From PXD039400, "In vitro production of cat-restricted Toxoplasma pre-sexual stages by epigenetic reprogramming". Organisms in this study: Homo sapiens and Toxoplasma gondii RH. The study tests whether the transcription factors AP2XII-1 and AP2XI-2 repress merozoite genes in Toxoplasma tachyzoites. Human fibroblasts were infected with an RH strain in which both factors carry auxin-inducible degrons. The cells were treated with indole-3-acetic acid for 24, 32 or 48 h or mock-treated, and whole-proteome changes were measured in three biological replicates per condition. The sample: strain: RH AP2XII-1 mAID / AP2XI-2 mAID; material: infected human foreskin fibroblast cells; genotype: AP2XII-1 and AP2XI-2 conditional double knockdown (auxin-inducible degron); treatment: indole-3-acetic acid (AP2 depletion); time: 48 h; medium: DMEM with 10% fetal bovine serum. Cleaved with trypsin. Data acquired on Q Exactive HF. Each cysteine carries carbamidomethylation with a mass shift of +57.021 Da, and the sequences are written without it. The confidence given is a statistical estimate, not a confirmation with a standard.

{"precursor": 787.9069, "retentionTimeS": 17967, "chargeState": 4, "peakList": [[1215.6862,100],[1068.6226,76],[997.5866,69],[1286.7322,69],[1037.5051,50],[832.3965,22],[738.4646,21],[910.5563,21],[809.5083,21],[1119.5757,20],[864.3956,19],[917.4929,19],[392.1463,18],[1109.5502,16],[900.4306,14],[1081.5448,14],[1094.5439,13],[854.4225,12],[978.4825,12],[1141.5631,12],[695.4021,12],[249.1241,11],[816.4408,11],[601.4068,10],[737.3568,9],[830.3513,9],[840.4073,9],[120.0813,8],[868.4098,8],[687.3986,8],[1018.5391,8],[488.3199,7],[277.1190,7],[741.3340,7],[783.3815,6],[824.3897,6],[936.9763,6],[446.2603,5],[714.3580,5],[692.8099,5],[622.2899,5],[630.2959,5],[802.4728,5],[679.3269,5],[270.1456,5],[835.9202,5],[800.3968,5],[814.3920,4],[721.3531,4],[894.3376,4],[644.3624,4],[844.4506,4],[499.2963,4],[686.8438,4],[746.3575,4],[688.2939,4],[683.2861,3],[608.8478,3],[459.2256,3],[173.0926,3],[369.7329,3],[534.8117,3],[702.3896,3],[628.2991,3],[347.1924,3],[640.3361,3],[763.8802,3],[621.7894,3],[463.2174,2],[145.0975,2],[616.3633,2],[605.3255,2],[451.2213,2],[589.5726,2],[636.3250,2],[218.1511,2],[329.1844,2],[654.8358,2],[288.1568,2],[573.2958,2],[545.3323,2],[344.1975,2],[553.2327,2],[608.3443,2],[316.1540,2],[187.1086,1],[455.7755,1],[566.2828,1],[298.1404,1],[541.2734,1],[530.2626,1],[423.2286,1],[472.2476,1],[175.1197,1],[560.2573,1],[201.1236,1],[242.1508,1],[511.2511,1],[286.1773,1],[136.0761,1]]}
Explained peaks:
120.08 immonium F
145.10 int(TA-CO)
173.09 int(TA)
175.12 y1
201.12 int(VT)
242.15 int(IQ)
249.12 a2
277.12 b2
298.14 int(DVT-H2O)
316.15 int(DVT)
369.73 y6++
392.15 b3
455.78 y8++
488.32 y4
499.30 y9++
534.81 y10++
601.41 y5
608.34 y11++
688.29 b6-H2O
738.46 y6
809.51 y7
910.56 y8
997.59 y9
1068.62 y10
1215.69 y11
1286.73 y12
Hits: {"FEDVTNFGVTHM[Oxidation]IQNLAFASTAHLSLLR": 0.90}
PTMs: oxidation on M12
Elemental formula: C141H218N38O42S
Calculated mass: 3147.5812 Da
Mass error: +5.5 ppm
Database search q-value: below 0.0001
Protein's organism: Toxoplasma gondii
Measured neutral mass: 3147.598 Da